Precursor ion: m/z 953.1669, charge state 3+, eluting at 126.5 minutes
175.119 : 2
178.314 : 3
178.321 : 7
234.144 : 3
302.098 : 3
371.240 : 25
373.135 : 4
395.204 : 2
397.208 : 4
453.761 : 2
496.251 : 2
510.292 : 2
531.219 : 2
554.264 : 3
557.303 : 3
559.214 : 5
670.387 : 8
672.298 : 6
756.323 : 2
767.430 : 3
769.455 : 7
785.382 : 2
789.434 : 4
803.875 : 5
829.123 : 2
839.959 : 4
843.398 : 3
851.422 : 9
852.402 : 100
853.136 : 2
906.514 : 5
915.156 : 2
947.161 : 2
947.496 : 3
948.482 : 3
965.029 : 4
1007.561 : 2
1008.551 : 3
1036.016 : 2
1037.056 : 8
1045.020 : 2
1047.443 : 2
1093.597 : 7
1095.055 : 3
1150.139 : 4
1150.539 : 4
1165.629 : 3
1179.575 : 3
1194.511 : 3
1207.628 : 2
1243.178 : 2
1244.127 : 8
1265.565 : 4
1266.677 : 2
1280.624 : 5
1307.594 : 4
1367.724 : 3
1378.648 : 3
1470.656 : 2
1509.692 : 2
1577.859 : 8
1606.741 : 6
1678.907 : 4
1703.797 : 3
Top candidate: DGEAWLLGSHITPLTTASTHVIADPVR (confidence 99%)
Chemical formula: C127H201N35O40
Backbone bonds with an ion: 19 of 26
Precursor neutral mass: 2856.479 Da
Assigned peaks:
175.119	y1
302.098	b3
371.240	y3
373.135	b4
395.204	internal-LGSH
397.208	internal-IADP
453.761	y8++
531.219	a5
557.303	y5
559.214	b5
670.387	y6
672.298	b6
769.455	y7
785.382	b7
789.434	y15++
839.959	y16++
906.514	y8
947.161	prec-H2O+++
947.496	prec-NH3+++
965.029	y18++
1007.561	y9
1008.551	y19++
1036.016	b20-H2O++
1037.056	y20++
1045.020	b20++
1093.597	y21++
1150.139	y22++
1165.629	y11
1179.575	b11
1243.178	y23++
1244.127	b24++
1266.677	y12
1280.624	b12
1367.724	y13
1577.859	y15
1678.907	y16

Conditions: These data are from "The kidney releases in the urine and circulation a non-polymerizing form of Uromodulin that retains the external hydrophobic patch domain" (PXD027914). The sample: organism: Homo sapiens; method: Orbitrap Fusion Lumos, trypsin digest, EThcD. Digestion: trypsin. Fragment ions were generated by HCD.